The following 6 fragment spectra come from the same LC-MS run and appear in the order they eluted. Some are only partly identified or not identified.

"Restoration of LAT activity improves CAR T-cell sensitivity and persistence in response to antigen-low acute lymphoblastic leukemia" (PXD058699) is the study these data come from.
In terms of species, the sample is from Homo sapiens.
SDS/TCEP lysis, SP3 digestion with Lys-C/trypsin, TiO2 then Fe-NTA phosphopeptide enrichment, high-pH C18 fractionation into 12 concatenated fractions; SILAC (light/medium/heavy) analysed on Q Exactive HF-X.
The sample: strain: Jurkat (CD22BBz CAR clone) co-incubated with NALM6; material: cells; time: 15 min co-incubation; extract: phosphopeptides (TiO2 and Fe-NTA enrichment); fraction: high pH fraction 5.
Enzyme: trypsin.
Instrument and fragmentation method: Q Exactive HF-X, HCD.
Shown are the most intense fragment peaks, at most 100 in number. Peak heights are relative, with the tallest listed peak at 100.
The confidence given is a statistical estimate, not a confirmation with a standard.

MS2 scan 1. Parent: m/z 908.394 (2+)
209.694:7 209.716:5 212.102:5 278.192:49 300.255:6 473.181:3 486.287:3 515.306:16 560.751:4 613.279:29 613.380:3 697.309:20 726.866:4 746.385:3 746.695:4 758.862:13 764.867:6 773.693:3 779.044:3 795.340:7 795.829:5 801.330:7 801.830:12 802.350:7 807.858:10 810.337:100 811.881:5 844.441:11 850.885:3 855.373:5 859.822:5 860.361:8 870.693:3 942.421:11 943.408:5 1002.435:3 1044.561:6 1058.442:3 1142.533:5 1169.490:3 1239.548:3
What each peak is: 278.192 y(2), 613.279 y(5), 855.373 y(7), 942.421 y(8), 1142.533 y(10), 807.858 y(14)++, 515.306 y(5)-H3PO4, 844.441 y(8)-H3PO4, 1044.561 y(10)-H3PO4, 758.862 y(14)-H3PO4++, 943.408 b(9)-H2O, 473.181 int. PNNM[Oxidation]
Proposed sequence: NSPNNM[Oxidation]SLSNQPGT[Phospho]PR[Label:13C(6)] (highly likely)

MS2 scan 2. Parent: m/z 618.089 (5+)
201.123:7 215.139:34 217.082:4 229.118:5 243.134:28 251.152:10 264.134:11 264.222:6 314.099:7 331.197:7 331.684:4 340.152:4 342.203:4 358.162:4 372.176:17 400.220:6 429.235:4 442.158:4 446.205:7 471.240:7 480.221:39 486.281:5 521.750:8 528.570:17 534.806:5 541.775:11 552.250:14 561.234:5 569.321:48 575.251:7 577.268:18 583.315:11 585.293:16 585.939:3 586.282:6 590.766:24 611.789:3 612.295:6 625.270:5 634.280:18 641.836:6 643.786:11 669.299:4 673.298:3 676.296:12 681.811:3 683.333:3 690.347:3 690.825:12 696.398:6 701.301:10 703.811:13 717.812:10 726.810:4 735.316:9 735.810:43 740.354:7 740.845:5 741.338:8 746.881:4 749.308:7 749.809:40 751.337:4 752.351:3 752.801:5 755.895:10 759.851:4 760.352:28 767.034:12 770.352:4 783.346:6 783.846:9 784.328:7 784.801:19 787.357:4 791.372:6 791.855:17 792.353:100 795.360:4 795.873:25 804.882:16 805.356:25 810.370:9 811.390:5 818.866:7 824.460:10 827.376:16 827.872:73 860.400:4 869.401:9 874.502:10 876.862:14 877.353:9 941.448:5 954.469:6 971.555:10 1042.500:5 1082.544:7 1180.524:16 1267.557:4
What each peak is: no assignments
Proposed sequence: no reliable match

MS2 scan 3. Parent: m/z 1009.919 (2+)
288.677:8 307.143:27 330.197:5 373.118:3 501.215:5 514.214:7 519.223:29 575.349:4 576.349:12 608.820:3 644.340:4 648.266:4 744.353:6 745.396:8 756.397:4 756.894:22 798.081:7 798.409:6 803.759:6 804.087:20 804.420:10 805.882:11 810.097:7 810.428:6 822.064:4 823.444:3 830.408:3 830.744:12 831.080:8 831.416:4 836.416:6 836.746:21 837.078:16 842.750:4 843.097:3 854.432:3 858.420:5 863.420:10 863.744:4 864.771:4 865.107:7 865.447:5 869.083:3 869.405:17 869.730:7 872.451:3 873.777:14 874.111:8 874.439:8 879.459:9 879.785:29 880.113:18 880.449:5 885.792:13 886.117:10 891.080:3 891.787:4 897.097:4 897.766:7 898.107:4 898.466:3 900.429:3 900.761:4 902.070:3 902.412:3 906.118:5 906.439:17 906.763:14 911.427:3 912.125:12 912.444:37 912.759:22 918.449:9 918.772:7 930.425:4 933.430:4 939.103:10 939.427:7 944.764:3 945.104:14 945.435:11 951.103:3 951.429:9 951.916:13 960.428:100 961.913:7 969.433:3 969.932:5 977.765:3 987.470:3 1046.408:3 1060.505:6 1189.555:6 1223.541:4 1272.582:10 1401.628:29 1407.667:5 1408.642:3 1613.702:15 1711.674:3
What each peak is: 307.143 y(2), 519.223 y(4), 648.266 y(5), 745.396 b(6), 874.439 b(7), 1060.505 b(9), 1189.555 b(10), 1711.674 b(14), 501.215 y(4)-H2O, 1046.408 y(9)-H3PO4, 1272.582 b(11)-H3PO4, 1401.628 b(12)-H3PO4, 1613.702 b(14)-H3PO4, 960.428 precursor-H3PO4++, 373.118 int. PDC[Carbamidomethyl]
Proposed sequence: RAFQLEEGEET[Phospho]EPDC[Carbamidomethyl]K at M+1 (highly likely)

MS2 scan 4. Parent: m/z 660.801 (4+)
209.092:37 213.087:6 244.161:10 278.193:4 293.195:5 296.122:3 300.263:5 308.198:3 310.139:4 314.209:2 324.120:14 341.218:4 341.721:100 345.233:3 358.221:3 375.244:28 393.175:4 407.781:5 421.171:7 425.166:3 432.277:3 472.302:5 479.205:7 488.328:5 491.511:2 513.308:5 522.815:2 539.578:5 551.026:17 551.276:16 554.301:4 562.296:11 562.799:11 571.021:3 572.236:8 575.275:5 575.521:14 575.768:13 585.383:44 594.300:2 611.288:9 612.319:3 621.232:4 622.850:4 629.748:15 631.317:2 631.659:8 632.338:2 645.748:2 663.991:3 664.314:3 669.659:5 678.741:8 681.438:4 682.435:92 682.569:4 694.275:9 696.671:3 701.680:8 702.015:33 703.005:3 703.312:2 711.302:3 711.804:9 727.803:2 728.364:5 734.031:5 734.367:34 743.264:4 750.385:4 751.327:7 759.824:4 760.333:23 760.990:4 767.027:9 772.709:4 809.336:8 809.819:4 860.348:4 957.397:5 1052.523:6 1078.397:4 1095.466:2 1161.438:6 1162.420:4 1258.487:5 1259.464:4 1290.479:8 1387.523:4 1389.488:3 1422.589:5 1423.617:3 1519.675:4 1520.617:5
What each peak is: 278.193 y(2), 375.244 y(3), 488.328 y(4), 585.383 y(5), 293.195 y(5)++, 682.435 y(6), 341.721 y(6)++, 407.781 y(7)++, 472.302 y(8)++, 622.850 y(11)++, 767.027 y(20)+++, 575.521 y(20)++++, 358.221 y(3)-NH3, 750.385 y(14)-H3PO4++, 1052.523 y(19)-H3PO4++, 209.092 b(2)-H2O, 324.120 b(3)-H2O, 421.171 b(4)-H2O, 213.087 int. PD, 308.198 int. PPL, 310.139 int. PDP, 425.166 int. DPPD, 575.768 y(20)++++ M+1
Proposed sequence: EPDPPDDR[Label:13C(6)]DAS[Phospho]DGEDEK[Label:2H(4)]PPLPPR[Label:13C(6)] (almost certain)

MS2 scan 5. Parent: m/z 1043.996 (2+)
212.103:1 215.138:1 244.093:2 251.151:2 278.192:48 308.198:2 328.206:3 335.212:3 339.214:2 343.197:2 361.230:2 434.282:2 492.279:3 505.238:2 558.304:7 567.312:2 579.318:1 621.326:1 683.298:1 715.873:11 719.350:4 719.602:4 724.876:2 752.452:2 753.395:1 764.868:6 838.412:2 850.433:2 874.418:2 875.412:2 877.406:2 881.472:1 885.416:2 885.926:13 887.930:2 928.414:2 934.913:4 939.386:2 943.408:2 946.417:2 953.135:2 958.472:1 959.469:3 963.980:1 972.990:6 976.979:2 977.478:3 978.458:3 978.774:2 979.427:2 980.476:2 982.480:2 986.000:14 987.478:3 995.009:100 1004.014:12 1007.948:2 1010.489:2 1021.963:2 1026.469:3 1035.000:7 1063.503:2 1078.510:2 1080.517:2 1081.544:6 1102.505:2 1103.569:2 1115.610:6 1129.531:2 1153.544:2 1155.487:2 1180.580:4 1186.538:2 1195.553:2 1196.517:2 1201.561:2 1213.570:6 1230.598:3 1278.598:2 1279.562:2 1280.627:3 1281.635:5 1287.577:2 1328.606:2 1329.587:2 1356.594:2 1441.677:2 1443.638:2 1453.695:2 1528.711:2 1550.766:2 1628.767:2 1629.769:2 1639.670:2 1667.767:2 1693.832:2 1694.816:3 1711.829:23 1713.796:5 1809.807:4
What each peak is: 278.192 y(2), 621.326 y(4), 850.433 y(6), 1213.570 y(9), 1328.606 y(10), 1441.677 y(11), 1528.711 y(12), 764.868 y(12)++, 215.138 b(2), 343.197 b(3), 874.418 b(8), 1628.767 b(14), 1809.807 b(15), 361.230 y(3)-H3PO4, 752.452 y(6)-H3PO4, 1115.610 y(9)-H3PO4, 1195.553 y(9)-H2O, 558.304 y(9)-H3PO4++, 715.873 y(12)-H3PO4++, 887.930 y(15)-H3PO4++, 928.414 y(15)-NH3++, 1711.829 b(15)-H3PO4, 995.009 precursor-H3PO4++, 1035.000 precursor-H2O++, 1629.769 b(14) M+1
Proposed sequence: TLQTDSIDSFETQR[Label:13C(6)]T[Phospho]PR[Label:13C(6)] (almost certain)

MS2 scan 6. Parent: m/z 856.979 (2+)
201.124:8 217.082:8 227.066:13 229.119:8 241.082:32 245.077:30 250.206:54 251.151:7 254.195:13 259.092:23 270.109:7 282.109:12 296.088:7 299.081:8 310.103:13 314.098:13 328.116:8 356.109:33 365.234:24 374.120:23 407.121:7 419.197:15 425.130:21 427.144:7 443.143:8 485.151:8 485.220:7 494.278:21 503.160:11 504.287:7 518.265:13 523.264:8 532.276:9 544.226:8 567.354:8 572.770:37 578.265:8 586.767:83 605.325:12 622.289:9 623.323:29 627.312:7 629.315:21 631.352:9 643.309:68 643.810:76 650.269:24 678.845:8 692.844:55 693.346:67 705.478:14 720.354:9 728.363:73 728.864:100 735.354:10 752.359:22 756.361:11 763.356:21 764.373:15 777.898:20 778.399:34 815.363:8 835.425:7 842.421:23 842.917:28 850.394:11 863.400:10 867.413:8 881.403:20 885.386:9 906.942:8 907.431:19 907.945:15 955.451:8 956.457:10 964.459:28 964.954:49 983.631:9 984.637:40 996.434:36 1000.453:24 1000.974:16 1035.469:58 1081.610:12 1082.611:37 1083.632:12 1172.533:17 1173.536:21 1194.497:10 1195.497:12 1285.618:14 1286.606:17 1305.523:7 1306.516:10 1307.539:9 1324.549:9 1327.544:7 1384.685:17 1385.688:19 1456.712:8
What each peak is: no assignments
Proposed sequence: unassigned